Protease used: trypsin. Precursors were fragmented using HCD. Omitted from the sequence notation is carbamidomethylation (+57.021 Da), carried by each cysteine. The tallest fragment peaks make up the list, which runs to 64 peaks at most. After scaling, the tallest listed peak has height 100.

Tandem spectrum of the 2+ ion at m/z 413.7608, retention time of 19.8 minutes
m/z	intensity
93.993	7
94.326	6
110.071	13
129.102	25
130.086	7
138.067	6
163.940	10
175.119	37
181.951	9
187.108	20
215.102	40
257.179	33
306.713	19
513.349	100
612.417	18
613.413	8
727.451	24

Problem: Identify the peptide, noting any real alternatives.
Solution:
* VDVPLKR (confidence 0.98)

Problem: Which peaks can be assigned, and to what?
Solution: [(175.119, "y(1)"), (513.349, "y(4)"), (257.179, "y(4)++"), (612.417, "y(5)"), (306.713, "y(5)++"), (727.451, "y(6)"), (215.102, "b(2)"), (187.108, "a(2)")]

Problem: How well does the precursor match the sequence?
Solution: Referenced to the computed m/z of 413.7609, the error is -0.2 ppm.